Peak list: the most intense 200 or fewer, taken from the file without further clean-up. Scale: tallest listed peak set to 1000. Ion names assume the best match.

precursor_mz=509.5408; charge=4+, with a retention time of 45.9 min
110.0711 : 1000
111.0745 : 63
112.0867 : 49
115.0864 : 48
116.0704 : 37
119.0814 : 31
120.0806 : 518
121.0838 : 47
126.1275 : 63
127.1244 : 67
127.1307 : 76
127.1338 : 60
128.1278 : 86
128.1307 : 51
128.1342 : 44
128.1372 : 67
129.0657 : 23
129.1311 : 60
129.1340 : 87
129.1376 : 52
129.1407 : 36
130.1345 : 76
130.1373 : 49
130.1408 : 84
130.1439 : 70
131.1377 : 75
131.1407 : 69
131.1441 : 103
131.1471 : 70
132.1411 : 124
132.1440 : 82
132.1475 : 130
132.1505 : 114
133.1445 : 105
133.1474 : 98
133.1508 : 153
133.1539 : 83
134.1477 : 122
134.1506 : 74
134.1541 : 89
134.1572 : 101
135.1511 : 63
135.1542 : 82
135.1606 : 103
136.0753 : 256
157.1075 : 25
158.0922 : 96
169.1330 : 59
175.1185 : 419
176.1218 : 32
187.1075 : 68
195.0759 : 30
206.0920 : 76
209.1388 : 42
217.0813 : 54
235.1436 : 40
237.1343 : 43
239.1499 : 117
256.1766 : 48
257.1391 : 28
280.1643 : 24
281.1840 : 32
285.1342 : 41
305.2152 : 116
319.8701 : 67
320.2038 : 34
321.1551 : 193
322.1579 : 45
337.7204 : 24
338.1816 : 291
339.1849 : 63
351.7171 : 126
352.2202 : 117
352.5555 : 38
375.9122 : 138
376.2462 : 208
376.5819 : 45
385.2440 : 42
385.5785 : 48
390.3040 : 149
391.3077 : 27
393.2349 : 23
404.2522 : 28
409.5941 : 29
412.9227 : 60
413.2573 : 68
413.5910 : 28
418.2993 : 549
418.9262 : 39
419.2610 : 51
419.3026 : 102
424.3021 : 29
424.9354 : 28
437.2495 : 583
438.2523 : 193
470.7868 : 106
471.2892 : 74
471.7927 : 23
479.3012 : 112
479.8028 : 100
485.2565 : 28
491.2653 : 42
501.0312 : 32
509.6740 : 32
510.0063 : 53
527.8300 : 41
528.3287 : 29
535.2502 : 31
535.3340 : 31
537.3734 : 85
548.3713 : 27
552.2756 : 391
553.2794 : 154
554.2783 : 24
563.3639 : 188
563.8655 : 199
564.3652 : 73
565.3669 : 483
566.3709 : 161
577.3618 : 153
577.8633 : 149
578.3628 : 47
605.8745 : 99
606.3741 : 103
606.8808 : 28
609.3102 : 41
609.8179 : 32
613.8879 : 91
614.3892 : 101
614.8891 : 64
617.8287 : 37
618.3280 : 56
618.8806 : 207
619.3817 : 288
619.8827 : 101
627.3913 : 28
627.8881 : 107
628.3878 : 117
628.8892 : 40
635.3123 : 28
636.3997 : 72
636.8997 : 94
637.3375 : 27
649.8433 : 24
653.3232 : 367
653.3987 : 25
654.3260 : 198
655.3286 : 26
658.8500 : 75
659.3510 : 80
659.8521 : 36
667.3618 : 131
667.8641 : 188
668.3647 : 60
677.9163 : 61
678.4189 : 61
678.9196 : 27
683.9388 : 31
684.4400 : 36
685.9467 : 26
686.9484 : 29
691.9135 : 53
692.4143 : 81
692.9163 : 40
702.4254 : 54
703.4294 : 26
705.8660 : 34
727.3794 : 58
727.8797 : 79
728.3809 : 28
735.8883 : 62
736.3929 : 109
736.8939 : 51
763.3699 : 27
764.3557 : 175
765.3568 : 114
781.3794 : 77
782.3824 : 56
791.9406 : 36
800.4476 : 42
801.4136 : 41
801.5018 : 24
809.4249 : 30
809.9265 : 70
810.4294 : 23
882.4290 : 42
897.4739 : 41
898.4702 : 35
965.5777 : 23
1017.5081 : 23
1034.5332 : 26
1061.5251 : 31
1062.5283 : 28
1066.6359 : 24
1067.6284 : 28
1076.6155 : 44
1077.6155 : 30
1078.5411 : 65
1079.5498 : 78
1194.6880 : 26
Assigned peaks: immonium H 110.0711 | immonium H iso1 111.0745 | immonium R-NH3 112.0867 | immonium F 120.0806 | immonium F iso1 121.0838 | reporter ion 126.1275 | reporter ion 127.1244 | reporter ion 127.1307 | reporter ion 127.1338 | reporter ion 128.1278 | reporter ion 128.1307 | reporter ion 128.1342 | reporter ion 128.1372 | reporter ion 129.1311 | reporter ion 129.1340 | reporter ion 129.1376 | reporter ion 129.1407 | reporter ion 130.1345 | reporter ion 130.1373 | reporter ion 130.1408 | reporter ion 130.1439 | reporter ion 131.1377 | reporter ion 131.1407 | reporter ion 131.1441 | reporter ion 131.1471 | reporter ion 132.1411 | reporter ion 132.1440 | reporter ion 132.1475 | reporter ion 132.1505 | reporter ion 133.1445 | reporter ion 133.1474 | reporter ion 133.1508 | reporter ion 133.1539 | reporter ion 134.1477 | reporter ion 134.1506 | reporter ion 134.1541 | reporter ion 134.1572 | reporter ion 135.1511 | reporter ion 135.1542 | reporter ion 135.1606 | immonium Y 136.0753 | y1-H2O 157.1075 | y1-NH3 158.0922 | y1 175.1185 | y1 iso1 176.1218 | internal HV-CO 209.1388 | internal TD 217.0813 | internal HV 237.1343 | internal VR 256.1766 | internal FH-CO 257.1391 | internal FH 285.1342 | tag ion 305.2152 | b5^3+ 319.8701 | b5^3+ iso1 320.2038 | y2-NH3 321.1551 | y2-NH3 iso1 322.1579 | y2 338.1816 | y2 iso1 339.1849 | b3^2+ 351.7171 | b3^2+ iso1 352.2202 | b7^3+ 385.2440 | b7^3+ iso1 385.5785 | a1 390.3040 | a1 iso1 391.3077 | internal HVR 393.2349 | b1 418.2993 | b8^3+ 418.9262 | b8^3+ iso1 419.2610 | b1 iso1 419.3026 | y3 437.2495 | y3 iso1 438.2523 | b5-NH3^2+ 470.7868 | b5-NH3^2+ iso1 471.2892 | b5-NH3^2+ iso2 471.7927 | b5^2+ 479.3012 | b5^2+ iso1 479.8028 | b6^2+ 527.8300 | b6^2+ iso1 528.3287 | y4-NH3 535.2502 | a2 537.3734 | y4 552.2756 | y4 iso1 553.2794 | y4 iso2 554.2783 | b2 565.3669 | b2 iso1 566.3709 | b7^2+ 577.3618 | b7^2+ iso1 577.8633 | b7^2+ iso2 578.3628 | y10-NH3^2+ 609.3102 | y10^2+ 617.8287 | b8-H2O^2+ 618.8806 | b8-H2O^2+ iso1 619.3817 | b8-H2O^2+ iso2 619.8827 | b8^2+ 627.8881 | b8^2+ iso1 628.3878 | b8^2+ iso2 628.8892 | y5-H2O 635.3123 | y5 653.3232 | y5 iso1 654.3260 | y5 iso2 655.3286 | y11-NH3^2+ 658.8500 | y11-NH3^2+ iso1 659.3510 | y11-NH3^2+ iso2 659.8521 | y11^2+ 667.3618 | y11^2+ iso1 667.8641 | y11^2+ iso2 668.3647 | b9^2+ 691.9135 | b9^2+ iso1 692.4143 | b9^2+ iso2 692.9163 | b3 702.4254 | b3 iso1 703.4294 | y12-NH3^2+ 727.3794 | y12-NH3^2+ iso1 727.8797 | y12-NH3^2+ iso2 728.3809 | y12^2+ 735.8883 | y12^2+ iso1 736.3929 | y12^2+ iso2 736.8939 | y6-H2O 763.3699 | y6-NH3 764.3557 | y6-NH3 iso1 765.3568 | y6 781.3794 | y6 iso1 782.3824 | b4 801.5018 | y13^2+ 809.4249 | y7 882.4290 | y9-NH3 1061.5251 | y9-NH3 iso1 1062.5283 | y9 1078.5411 | y9 iso1 1079.5498
Call: [TMTpro]-LFHVRPVTQTDVYR (prob. 0.99)
Calculated mass: 2034.1335 Da; Precursor error: +0.3 ppm; Matched intensity: 79%; Backbone bonds with an ion: 13 of 13; Protein match: Rho-associated protein kinase 2 (ROCK2, O75116)

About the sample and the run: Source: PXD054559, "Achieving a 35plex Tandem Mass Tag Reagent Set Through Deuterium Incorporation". Species of origin: Homo sapiens. Experimental condition: material: cells. Proteins were subjected to digestion with trypsin. Which fragmentation method? HCD.